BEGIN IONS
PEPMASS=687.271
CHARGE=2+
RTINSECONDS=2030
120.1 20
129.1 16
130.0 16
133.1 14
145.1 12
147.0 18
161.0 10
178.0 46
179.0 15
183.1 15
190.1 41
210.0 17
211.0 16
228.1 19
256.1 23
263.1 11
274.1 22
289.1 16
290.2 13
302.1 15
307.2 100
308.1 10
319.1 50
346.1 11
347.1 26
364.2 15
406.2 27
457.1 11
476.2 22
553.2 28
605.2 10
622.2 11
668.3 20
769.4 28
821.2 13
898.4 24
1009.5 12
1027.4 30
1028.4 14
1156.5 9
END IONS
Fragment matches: Imm-F at 120.1 | y1-H2O at 129.1 | y1 at 147.0 | a1 at 190.1 | y2-H2O at 289.1 | y2 at 307.2 | a2 at 319.1 | b2 at 347.1 | y3 at 406.2 | b3 at 476.2 | y4 at 553.2 | b4 at 605.2 | y5 at 668.3 | y6 at 769.4 | b6 at 821.2 | y7 at 898.4 | y8-H2O at 1009.5 | y8 at 1027.4 | y8 isotope at 1028.4 | y9 at 1156.5
Peptide call: [+57.0215]-C[+57.0215]EEETDFVC[+57.0215]K - moderate, 70% or C[+57.0215]E[+57.0215]EETDFVC[+57.0215]K - very weak, 5%
Positional isomers that this scan does not fully resolve.
Neutral mass: 1372.527 Da

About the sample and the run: Proteolysis was carried out with trypsin. Acquired with HCD fragmentation. The fragment scans are low resolution (about ±0.5 m/z).